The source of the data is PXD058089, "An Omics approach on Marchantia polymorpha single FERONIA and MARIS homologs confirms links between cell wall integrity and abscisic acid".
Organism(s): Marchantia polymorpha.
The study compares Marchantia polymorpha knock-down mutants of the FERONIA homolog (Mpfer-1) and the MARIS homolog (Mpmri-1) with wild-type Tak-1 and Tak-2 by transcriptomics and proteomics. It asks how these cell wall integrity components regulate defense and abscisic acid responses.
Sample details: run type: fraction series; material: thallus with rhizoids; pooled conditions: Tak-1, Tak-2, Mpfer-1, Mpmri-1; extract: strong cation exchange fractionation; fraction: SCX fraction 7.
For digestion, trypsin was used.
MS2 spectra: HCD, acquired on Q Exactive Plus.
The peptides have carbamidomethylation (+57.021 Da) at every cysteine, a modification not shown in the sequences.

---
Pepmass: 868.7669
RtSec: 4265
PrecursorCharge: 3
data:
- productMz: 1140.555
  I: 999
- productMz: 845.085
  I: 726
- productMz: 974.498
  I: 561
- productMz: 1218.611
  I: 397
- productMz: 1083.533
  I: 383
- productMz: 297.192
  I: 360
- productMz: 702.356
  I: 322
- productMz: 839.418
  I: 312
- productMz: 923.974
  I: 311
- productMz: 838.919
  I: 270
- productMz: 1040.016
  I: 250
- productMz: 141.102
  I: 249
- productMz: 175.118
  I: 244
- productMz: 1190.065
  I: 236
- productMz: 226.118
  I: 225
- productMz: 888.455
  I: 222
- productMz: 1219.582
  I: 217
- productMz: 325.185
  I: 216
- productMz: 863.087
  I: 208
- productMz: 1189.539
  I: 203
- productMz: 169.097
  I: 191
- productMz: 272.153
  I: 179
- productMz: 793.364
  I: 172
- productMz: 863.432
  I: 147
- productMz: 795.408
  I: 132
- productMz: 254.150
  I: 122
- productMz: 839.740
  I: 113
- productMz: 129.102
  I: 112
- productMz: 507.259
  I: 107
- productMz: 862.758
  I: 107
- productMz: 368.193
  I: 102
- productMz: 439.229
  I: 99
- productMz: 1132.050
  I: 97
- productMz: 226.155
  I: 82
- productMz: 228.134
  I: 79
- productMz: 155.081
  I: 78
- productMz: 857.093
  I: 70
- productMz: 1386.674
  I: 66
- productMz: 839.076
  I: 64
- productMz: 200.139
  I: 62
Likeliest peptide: APGVNSMTAVSSVPSGPPVGGPDRPDR (firm, 99%)
Molecular formula: C109H178N34O38S
Precursor error: +1.0 ppm
Explained intensity: 77%
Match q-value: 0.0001
Protein: CTLH domain-containing protein (AXG93_392s1340, A0A176WRY7)
Protein positions: 701-727
Species: Marchantia polymorpha
Precursor neutral mass: 2603.279 Da
Interpreted peaks: 141.102 is a2; 155.081 is internal-PG; 169.097 is b2; 175.118 is y1; 226.118 is b3; 254.150 is internal-PGV; 272.153 is y4^2; 297.192 is a4; 325.185 is b4; 368.193 is internal-PGVN; 439.229 is b5; 702.356 is y14^2; 795.408 is y16^2; 838.919 is y17^2; 839.418 is y17^2 isotope; 845.085 is y26^3; 862.758 is precursor-H2O^3; 863.087 is precursor-NH3^3; 888.455 is y18^2; 923.974 is y19^2; 974.498 is y20^2; 1040.016 is y21^2; 1083.533 is y22^2; 1132.050 is y23-NH3^2; 1140.555 is y23^2; 1386.674 is y14-NH3